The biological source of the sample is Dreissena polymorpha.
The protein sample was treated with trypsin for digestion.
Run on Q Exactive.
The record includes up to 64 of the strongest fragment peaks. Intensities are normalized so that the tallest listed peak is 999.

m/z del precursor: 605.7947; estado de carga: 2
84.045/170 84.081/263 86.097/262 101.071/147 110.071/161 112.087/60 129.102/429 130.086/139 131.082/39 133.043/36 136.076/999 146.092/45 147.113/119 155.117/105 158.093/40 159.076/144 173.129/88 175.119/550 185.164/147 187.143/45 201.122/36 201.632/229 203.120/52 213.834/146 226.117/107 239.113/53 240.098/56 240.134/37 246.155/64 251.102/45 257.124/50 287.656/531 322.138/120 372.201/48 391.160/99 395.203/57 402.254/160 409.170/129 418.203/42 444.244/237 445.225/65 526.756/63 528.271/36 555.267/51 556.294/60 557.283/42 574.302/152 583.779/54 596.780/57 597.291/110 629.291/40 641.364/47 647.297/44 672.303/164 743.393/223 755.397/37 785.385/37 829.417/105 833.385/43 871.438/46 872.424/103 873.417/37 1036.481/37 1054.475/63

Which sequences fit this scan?
TGYSIDGDARR
Match confidence: confident, 99%

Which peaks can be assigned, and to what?
ion	m/z
imm. Y	136.076
y1	175.119
y5++	287.656
imm. L/I	86.097
y6-NH3	672.303
y3	402.254
y5	574.302
b2	159.076
b4	409.170
b3	322.138
y8-NH3	872.424
b4-H2O	391.160
int SI-CO	173.129
y8++	445.225
y9++	526.756
y5-H2O	556.294
imm. R-NH3	112.087
prec-H2O++	596.780
y10++	555.267
y8-H2O	871.438
int YS	251.102
y5-NH3	557.283
y1-NH3	158.093
a2	131.082
y7-NH3	785.385
int SI	201.122